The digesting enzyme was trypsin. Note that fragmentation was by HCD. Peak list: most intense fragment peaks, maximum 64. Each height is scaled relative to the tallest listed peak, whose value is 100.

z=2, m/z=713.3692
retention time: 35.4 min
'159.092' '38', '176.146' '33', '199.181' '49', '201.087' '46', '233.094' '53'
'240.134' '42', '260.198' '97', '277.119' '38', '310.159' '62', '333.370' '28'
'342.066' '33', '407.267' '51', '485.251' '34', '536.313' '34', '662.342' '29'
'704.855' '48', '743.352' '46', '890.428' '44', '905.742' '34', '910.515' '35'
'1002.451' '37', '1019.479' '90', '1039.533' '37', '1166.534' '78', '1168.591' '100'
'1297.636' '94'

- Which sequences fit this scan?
  KEEENLFEFLK
Probability: 99%

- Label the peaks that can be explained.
  y9 1168.591 | y2 260.198 | y10 1297.636 | b8 1019.479 | b9 1166.534 | y3 407.267 | prec-NH3++ 704.855 | b6 743.352 | b7 890.428 | b2-H2O 240.134 | int(FE) 277.119 | b8-NH3 1002.451 | y8 1039.533 | y7 910.515 | y4 536.313

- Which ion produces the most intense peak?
  m/z 1168.591 is labelled y9, which refers to the last 9 residues (EENLFEFLK), charge 1+.